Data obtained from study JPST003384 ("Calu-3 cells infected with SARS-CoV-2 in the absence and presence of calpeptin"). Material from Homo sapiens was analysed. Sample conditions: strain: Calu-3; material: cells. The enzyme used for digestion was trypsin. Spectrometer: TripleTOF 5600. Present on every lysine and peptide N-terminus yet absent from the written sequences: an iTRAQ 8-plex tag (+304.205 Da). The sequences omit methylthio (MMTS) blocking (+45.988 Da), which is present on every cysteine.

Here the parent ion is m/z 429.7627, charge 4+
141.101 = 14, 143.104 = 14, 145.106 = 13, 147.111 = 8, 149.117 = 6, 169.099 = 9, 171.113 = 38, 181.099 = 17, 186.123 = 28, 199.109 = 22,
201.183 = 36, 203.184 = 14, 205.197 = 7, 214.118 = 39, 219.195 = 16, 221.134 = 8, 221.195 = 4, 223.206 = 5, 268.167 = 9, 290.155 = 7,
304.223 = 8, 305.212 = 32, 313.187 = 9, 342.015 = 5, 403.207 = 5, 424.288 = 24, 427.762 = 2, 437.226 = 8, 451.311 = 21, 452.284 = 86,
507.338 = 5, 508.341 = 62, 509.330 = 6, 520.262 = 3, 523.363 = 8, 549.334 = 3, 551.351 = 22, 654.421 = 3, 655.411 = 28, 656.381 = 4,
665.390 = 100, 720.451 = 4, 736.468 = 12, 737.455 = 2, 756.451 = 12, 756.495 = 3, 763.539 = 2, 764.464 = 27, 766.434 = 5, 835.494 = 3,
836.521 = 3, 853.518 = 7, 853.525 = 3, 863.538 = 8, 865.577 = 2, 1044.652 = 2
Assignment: FVNVVPTFGK (secure)
Modified residues: only the fixed ones | Molecular formula: C68[13C]14H130N18[15N]2O19 | Monoisotopic mass: 1715.0232 Da | Mass error: -0.8 ppm | Backbone bonds with an ion: 9 of 9 | Protein match: Ubiquitin-like FUBI-ribosomal protein eS30 fusion protein (FAU, P62861) | Residues whose order the peaks leave open: none
Interpreted peaks:
  665.390 b3
  452.284 b1
  508.341 y2
  214.118 VN internal
  171.113 PT-CO internal
  305.212 tag ion
  655.411 y3
  186.123 VN-CO internal
  764.464 b4
  424.288 a1
  551.351 b2
  199.109 PT internal
  451.311 y1
  181.099 PT-H2O internal
  736.468 a4
  756.451 y4
  313.187 VNV internal
  523.363 a2
  863.538 b5
  853.518 y5
  835.494 y5-H2O